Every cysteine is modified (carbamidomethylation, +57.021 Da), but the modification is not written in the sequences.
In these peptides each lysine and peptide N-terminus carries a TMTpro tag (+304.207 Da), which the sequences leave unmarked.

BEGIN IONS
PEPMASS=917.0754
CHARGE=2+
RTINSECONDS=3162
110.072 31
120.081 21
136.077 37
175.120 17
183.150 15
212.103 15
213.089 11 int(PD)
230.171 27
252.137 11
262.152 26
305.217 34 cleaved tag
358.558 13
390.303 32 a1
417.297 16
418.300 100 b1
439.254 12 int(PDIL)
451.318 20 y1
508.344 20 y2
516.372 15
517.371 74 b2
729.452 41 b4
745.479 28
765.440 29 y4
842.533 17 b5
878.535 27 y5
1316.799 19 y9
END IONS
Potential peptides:
#1 IVPDILLEQGK: near certain
Modifications: only the fixed ones; Monoisotopic mass: 1832.1268 Da; Mass error: +5.1 ppm; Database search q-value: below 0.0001; Source protein: Citrate synthase (Csl, Q80X68); Measured neutral mass: 1832.136 Da

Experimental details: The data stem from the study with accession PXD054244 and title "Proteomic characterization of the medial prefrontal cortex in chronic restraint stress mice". The sample is from Mus musculus. The sample: material: medial prefrontal cortex. Proteins were cut into peptides with trypsin. The measurements were made on Orbitrap Fusion Lumos.